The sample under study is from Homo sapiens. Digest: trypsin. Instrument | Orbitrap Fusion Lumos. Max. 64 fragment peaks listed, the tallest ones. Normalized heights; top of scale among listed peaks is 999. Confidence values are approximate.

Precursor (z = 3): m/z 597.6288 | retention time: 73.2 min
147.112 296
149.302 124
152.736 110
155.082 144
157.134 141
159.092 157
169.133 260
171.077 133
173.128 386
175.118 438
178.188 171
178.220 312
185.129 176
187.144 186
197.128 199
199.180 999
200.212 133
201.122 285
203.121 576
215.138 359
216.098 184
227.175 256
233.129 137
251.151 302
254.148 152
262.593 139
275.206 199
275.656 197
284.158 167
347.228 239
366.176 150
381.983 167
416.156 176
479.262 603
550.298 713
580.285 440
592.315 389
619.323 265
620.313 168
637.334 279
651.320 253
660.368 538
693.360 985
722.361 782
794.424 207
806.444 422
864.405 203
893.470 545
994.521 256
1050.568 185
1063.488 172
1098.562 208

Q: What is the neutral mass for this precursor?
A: 1789.865 Da, which is the difference m/z − 1.00728 multiplied by 3.

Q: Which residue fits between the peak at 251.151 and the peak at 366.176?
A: Taking the difference yields 115.025, in agreement with aspartate (D), residue mass 115.027.

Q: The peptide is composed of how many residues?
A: 16 residues.

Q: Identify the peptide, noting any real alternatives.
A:
1. HLDLASC(cam)TSITNMSLK, probability 99%

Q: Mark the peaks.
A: 147.112 (y1+); 251.151 (b2+); 275.656 (b5++); 347.228 (y3+); 366.176 (b3+); 479.262 (b4+); 550.298 (b5+); 592.315 (y5+); 619.323 (b6-H2O+); 637.334 (b6+); 693.360 (y6+); 806.444 (y7+); 893.470 (y8+); 994.521 (y9+)

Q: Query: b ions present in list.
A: b2, b3, b4, b5 and b6.